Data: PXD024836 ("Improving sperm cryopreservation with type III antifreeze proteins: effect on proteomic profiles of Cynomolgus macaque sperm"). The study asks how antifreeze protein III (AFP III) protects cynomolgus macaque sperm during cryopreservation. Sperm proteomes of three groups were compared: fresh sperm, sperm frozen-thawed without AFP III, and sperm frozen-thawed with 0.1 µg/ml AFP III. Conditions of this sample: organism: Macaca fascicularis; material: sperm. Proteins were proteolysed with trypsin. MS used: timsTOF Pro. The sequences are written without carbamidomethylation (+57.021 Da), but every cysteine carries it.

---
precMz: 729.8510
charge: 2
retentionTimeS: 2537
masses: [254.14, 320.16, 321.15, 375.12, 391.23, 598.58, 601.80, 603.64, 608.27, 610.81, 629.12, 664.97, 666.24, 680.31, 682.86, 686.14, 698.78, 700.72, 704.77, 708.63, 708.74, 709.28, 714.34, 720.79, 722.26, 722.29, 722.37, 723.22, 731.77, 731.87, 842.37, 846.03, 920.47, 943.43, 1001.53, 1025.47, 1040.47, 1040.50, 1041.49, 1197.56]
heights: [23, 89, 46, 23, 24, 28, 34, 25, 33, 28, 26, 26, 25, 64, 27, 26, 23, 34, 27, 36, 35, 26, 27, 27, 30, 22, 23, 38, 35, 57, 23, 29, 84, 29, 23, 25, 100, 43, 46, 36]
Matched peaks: 320.16: b3, 680.31: y12 2+, 1041.49: y9 13C, 1040.50: y9, 608.27: y5, 943.43: y8, 842.37: y7
Suggested sequence: VYGVPTPHFNDGR - 85%
Modifications: none
Molecular formula: C66H95N19O19
Theoretical neutral mass: 1457.7052 Da
Precursor mass error: -12.1 ppm
Matched intensity: 23%
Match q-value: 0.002
Observed mass: 1457.687 Da
Peptide ends: one end was not made by the enzyme